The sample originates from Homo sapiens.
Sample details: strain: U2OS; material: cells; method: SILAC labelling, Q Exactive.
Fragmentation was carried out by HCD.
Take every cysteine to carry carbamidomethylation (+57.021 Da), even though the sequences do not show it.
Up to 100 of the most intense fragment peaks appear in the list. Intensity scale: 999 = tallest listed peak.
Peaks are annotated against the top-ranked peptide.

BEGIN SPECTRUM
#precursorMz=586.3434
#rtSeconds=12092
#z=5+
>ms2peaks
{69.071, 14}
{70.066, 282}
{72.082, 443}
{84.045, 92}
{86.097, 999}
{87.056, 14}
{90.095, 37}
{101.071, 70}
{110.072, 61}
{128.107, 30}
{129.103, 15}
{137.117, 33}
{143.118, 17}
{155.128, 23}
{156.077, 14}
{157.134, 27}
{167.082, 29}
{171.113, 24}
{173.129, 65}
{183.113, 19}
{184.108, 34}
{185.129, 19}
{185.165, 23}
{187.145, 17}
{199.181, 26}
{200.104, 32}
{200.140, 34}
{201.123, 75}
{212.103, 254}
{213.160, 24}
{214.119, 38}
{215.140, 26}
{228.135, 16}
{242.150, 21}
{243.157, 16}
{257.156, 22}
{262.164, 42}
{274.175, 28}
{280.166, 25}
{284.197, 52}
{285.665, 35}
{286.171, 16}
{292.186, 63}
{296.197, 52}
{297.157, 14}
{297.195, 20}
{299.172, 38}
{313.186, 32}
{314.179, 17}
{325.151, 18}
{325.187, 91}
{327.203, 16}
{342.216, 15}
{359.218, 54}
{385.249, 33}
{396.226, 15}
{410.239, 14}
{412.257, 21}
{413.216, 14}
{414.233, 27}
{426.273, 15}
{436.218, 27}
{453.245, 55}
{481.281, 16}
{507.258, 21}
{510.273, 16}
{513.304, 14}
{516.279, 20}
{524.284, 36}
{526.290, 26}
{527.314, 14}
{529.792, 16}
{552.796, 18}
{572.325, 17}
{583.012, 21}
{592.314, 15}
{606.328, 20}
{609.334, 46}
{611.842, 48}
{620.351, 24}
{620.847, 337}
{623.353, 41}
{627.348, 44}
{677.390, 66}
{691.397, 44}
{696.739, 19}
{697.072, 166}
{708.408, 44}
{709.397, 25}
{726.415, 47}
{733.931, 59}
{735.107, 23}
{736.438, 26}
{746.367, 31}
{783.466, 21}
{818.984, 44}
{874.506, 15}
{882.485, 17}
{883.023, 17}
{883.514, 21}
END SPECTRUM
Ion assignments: 285.665 -> y5 2+, 572.325 -> y10 2+, 620.847 -> y11 2+ +P, 414.233 -> y11 3+, 677.390 -> y12 2+ +L, 733.931 -> y13 2+ +L, 783.466 -> y14 2+ +V, 818.984 -> y15 2+ +A, 883.023 -> y16 2+ +Q, 697.072 -> y19 3+ +PNI, 201.123 -> b2 +VT, 385.249 -> b4 +IA, 513.304 -> b5 +Q, 627.348 -> b7 +GG, 726.415 -> b8 +V, 611.842 -> y11-H2O 2+, 874.506 -> y16-NH3 2+, 183.113 -> b2-H2O, 296.197 -> b3-H2O, 609.334 -> b7-H2O, 708.408 -> b8-H2O, 709.397 -> b8-NH3, 173.129 -> a2, 143.118 -> internal-AV-CO, 157.134 -> internal-IA-CO, 171.113 -> internal-AV, 184.108 -> internal-PN-CO, 185.129 -> internal-IA, 185.165 -> internal-VL-CO, 187.145 -> internal-TI-CO, 200.104 -> internal-AQ, 200.140 -> internal-KA, 212.103 -> internal-PN, 213.160 -> internal-VL, 214.119 -> internal-GGV, 215.140 -> internal-TI, 228.135 -> internal-NI, 242.150 -> internal-IQ, 284.197 -> internal-AVL, 299.172 -> internal-QAV, 313.186 -> internal-IAQ, 325.187 -> internal-LPN, 327.203 -> internal-GGVL, 453.245 -> internal-PNIQ, 524.284 -> internal-PNIQA, 70.066 -> P immonium, 72.082 -> V immonium, 84.045 -> E-H2O immonium, 86.097 -> L/I immonium, 87.056 -> N immonium, 101.071 -> Q immonium, 110.072 -> H immonium
Possible identities:
1) VTIAQGGVLPNIQAVLLPKKTESHKAKS	0.90
Modifications: none; Formula: C131H227N37O38; Calculated mass: 2926.6968 Da; Mass error: -5.5 ppm; Share of listed intensity explained: 79%; Protein match: Histone H2A type 2-C (H2AC20, Q16777); Location: 101-128; Taxon: Homo sapiens; Observed mass: 2926.681 Da; Order not shown by the fragments: V1-T2, I3-A4, P10-I12, K19-S23, H24-S28